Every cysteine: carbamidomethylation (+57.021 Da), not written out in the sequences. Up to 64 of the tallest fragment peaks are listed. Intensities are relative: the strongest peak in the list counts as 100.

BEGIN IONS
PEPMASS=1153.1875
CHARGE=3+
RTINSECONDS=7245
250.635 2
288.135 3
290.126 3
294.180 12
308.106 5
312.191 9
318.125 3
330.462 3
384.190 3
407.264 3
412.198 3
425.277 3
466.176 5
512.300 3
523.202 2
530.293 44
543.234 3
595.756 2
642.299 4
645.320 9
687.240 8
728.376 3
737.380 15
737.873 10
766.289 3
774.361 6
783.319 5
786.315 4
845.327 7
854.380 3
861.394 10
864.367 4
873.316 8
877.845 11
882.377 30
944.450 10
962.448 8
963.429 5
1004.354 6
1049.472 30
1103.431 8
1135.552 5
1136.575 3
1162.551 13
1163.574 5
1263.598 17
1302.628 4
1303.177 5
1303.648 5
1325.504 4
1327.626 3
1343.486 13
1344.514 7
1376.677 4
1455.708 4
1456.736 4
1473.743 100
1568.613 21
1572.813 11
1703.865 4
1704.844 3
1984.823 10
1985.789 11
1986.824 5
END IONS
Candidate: FCASGPYVGEDCPQWMVPITISTSEDPSQAK
Probability: 0.99
Alternative assignments: none in contention
Modified residues: only the fixed ones
Calculated monoisotopic mass: 3456.5312 Da
Mass error: +2.7 ppm
Bonds covered: 19 of 30
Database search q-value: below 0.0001
Order not shown by the fragments: F1-C2, A3-S4, P6-Y7, G9-C12, P13-Q14, P27-K31
Ions assigned: 294.180 (int. PIT-18) | 308.106 (b2) | 312.191 (int. PIT) | 318.125 (int. WM) | 384.190 (int. PSQA) | 412.198 (int. PQW) | 425.277 (int. PITI) | 466.176 (b4) | 523.202 (b5) | 530.293 (y5) | 543.234 (int. PQWM) | 645.320 (y6) | 728.376 (y14-18(2+)) | 737.380 (y14(2+)) | 774.361 (y7) | 783.319 (b7) | 854.380 (a8) | 861.394 (y8) | 864.367 (b8-18) | 882.377 (b8) | 944.450 (y9-18) | 962.448 (y9) | 1049.472 (y10) | 1162.551 (y11) | 1263.598 (y12) | 1325.504 (b12-18) | 1343.486 (b12) | 1376.677 (y13) | 1455.708 (y14-18) | 1456.736 (y14-17) | 1473.743 (y14) | 1568.613 (b14) | 1572.813 (y15) | 1703.865 (y16) | 1984.823 (b17)

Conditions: Taxonomy: Cricetulus griseus. The sample: strain: CHO-K1 (monoclonal antibody producing); material: cells; medium: SFM-II; treatment: 37 °C (no shift). The sample was digested using trypsin. Spectra were acquired by HCD fragmentation; the instrument was Orbitrap Eclipse.